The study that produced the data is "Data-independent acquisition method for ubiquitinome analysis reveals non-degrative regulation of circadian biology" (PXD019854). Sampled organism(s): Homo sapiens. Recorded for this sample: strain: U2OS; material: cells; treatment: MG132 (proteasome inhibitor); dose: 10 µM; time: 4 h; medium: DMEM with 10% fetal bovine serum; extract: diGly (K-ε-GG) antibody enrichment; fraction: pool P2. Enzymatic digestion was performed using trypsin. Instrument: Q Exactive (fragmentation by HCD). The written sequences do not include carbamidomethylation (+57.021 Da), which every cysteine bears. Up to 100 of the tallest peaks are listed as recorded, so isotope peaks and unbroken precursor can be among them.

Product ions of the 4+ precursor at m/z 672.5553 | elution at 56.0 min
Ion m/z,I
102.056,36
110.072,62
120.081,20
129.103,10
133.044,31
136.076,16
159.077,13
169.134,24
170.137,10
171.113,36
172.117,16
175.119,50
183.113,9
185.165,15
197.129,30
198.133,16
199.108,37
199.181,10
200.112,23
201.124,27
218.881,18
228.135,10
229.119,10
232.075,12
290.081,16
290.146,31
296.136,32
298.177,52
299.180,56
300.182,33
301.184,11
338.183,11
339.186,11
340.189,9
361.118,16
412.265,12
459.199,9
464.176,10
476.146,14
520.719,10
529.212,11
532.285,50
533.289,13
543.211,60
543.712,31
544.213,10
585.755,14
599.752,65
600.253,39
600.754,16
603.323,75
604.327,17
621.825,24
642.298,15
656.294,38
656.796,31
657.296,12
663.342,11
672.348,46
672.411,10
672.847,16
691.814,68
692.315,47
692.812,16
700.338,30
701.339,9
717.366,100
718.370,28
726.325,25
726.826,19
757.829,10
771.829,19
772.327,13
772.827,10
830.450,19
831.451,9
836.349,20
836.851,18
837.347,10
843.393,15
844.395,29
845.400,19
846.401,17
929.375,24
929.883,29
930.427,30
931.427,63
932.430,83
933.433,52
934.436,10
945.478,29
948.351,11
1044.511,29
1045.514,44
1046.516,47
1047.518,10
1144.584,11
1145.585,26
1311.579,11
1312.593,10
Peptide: TGHYECAEHLIACEADLNAK[GG]DR (99%)
Elemental formula: C110H171N35O40S2 | Mass error: +2.1 ppm | Explained intensity: 54% | Backbone bonds with an ion: 17 of 21 | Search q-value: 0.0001 | Measured neutral mass: 2686.192 Da | Residues whose order the peaks leave open: T1-G2, E5-E8
Identified fragments:
| m/z | ion |
|---|---|
| 102.06 | Imm-E |
| 110.07 | Imm-H |
| 133.04 | Imm-C(cam) |
| 136.08 | Imm-Y |
| 159.08 | b2 |
| 175.12 | y1 |
| 201.12 | DL-CO internal |
| 228.14 | LN internal |
| 229.12 | DL internal |
| 232.08 | CA internal |
| 290.08 | EC internal |
| 290.15 | y2 |
| 296.14 | b3 |
| 361.12 | ECA internal |
| 459.20 | b4 |
| 476.15 | CEAD internal |
| 532.29 | y3 |
| 533.29 | y3+i |
| 543.21 | b9^2 |
| 543.71 | b9^2+i |
| 544.21 | b9^2+2i |
| 599.75 | b10^2 |
| 600.25 | b10^2+i |
| 600.75 | b10^2+2i |
| 603.32 | y4 |
| 604.33 | y4+i |
| 656.29 | b11^2 |
| 656.80 | b11^2+i |
| 657.30 | b11^2+2i |
| 691.81 | b12^2 |
| 692.32 | b12^2+i |
| 692.81 | b12^2+2i |
| 700.34 | y5-NH3 |
| 701.34 | y5-NH3+i |
| 717.37 | y5 |
| 718.37 | y5+i |
| 771.83 | b13^2 |
| 772.33 | b13^2+i |
| 772.83 | b13^2+2i |
| 830.45 | y6 |
| 831.45 | y6+i |
| 836.35 | b14^2 |
| 836.85 | b14^2+i |
| 837.35 | b14^2+2i |
| 929.38 | b16^2 |
| 929.88 | b16^2+i |
| 945.48 | y7 |
| 948.35 | b8 |
| 1311.58 | b11 |
| 1312.59 | b11+i |